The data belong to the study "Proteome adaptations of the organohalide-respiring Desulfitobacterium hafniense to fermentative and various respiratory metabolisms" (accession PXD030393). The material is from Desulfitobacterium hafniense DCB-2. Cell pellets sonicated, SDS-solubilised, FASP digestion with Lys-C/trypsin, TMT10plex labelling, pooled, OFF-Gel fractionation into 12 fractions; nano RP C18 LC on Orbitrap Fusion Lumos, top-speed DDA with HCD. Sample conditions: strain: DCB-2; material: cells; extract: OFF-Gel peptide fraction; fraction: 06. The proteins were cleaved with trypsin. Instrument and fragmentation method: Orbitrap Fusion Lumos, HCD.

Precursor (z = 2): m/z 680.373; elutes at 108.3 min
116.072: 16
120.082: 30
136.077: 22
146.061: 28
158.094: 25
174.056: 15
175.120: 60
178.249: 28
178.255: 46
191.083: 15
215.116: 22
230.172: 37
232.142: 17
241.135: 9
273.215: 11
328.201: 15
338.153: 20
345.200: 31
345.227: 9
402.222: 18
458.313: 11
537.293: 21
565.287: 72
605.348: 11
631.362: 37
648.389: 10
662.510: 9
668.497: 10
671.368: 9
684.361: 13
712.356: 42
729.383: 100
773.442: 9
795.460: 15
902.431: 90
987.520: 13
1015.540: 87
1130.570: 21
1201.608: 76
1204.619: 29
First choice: (+229.16)-DGYFW(+3.99)ILGR (high)
Modified residues: a TMT 6/10/11-plex tag on the N-terminus and oxidation to kynurenine on W5 | Molecular formula: C62[13C]4H95N14[15N]O16 | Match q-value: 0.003 | Observed mass: 1358.731 Da | Order not fixed by the main ion series: none
Assigned peaks: 120.08 immonium F | 136.08 immonium Y | 158.09 y1-NH3 | 175.12 y1 | 215.12 y2-NH3 | 230.17 intact tag | 232.14 y2 | 328.20 y3-NH3 | 338.15 internal FW(+3.99) | 345.20 b1 | 345.23 y3 | 402.22 b2 | 458.31 y4 | 537.29 a3 | 565.29 b3 | 631.36 y5-NH3 | 648.39 y5 | 671.37 prec-H2O++ | 684.36 a4 | 712.36 b4 | 795.46 y6 | 902.43 b5 | 1015.54 y8